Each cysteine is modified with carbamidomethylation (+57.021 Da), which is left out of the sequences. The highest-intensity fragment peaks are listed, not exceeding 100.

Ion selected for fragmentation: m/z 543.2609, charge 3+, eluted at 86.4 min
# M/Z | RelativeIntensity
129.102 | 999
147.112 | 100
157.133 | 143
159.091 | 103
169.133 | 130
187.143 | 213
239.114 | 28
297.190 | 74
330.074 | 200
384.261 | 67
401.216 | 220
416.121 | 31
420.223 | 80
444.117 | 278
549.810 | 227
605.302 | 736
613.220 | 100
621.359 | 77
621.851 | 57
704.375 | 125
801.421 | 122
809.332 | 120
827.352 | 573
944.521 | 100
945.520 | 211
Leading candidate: TLTHSDGDPVGQWSK
Estimated probability: 0.90
PTMs: none
Molecular formula: C70H106N20O25
Error: -1.8 ppm
Source protein: Glycine-glutamate dipeptide porin (opdP, Q88PG7)
Position in protein: 134-148
Identified fragments: y1-H2O 129.102; y1 147.112; Imm-W 159.091; a2 187.143; internal TH 239.114; y7^2 401.216; y3 420.223; y5 605.302; y6 704.375; y7 801.421; b8 827.352

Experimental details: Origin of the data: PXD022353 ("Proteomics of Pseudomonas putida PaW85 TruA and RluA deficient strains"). The sample was taken from Pseudomonas putida KT2440. Sample details: strain: PaW85 (KT2440 isogenic); material: whole cells; genotype: truA deletion; medium: M9 glucose + casamino acids; time: mid-log phase. The proteins underwent trypsin digestion. The instrument was LTQ Orbitrap XL.